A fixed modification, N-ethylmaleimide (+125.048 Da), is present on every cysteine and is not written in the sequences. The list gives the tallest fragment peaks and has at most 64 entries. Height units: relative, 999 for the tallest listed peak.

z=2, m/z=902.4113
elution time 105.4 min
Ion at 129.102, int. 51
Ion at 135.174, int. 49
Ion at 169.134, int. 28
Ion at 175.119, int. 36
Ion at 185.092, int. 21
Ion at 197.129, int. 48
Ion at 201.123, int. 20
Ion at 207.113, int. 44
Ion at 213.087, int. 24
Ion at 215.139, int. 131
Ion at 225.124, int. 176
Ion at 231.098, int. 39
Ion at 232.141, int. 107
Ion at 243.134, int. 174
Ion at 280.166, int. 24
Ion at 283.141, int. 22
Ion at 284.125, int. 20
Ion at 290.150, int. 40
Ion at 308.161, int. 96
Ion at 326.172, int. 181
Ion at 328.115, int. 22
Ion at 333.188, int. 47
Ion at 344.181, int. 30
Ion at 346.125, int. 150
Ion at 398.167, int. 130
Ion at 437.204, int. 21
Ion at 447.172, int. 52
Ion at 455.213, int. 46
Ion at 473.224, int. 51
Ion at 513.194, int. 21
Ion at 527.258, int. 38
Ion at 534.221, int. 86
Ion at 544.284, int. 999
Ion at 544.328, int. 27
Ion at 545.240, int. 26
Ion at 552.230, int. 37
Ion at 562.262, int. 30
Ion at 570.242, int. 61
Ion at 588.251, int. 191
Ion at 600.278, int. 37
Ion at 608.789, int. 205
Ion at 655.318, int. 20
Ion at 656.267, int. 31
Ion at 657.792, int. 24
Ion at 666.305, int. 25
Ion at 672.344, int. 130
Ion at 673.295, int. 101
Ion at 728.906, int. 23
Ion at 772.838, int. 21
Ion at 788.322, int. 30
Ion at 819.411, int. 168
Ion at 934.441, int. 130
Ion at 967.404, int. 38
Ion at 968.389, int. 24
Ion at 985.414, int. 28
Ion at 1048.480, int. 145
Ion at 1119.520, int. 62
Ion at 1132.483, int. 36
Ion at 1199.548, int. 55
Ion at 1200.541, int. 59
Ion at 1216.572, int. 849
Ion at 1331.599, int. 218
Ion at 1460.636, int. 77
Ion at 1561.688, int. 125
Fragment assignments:
* 175.119 = y1+ +R
* 232.141 = y2+ +G
* 333.188 = y3+ +T
* 544.284 = y5+ +PN
* 672.344 = y6+ +Q
* 819.411 = y7+ +F
* 934.441 = y8+ +D
* 1048.480 = y9+ +N
* 1119.520 = y10+ +A
* 1216.572 = y11+ +P
* 608.789 = y11++
* 1331.599 = y12+ +D
* 666.305 = y12++
* 1460.636 = y13+ +E
* 1561.688 = y14+ +T
* 243.134 = b2+ +(+42.01)-VT
* 344.181 = b3+ +T
* 473.224 = b4+ +E
* 588.251 = b5+ +D
* 985.414 = b9+
* 1132.483 = b10+ +F
* 527.258 = y5-NH3+
* 655.318 = y6-NH3+
* 1199.548 = y11-NH3+
* 600.278 = y11-NH3++
* 657.792 = y12-NH3++
* 772.838 = y14-NH3++
* 225.124 = b2-H2O+
* 326.172 = b3-H2O+
* 455.213 = b4-H2O+
* 570.242 = b5-H2O+
* 967.404 = b9-H2O+
* 968.389 = b9-NH3+
* 215.139 = a2+
* 185.092 = internal-DP-CO
* 213.087 = internal-DP
* 231.098 = internal-TE
* 283.141 = internal-PAN
* 284.125 = internal-DPA
* 328.115 = internal-TED-H2O
* 346.125 = internal-TED
* 398.167 = internal-DPAN
* 447.172 = internal-TTED
* 545.240 = internal-PANDF
* 673.295 = internal-PANDFQ
* 1200.541 = y11-NH3+ isotope
Likeliest peptide: (+42.01)-VTTEDPANDFQPNTGR - low, 50%

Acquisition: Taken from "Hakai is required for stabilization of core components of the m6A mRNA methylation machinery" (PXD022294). This one is from Drosophila melanogaster. Sample details: strain: S2R+; material: cells; genotype: control knockdown (lacZ dsRNA). Proteolytic enzyme: trypsin. The measurements used Q Exactive Plus as the mass spectrometer and HCD for fragmentation.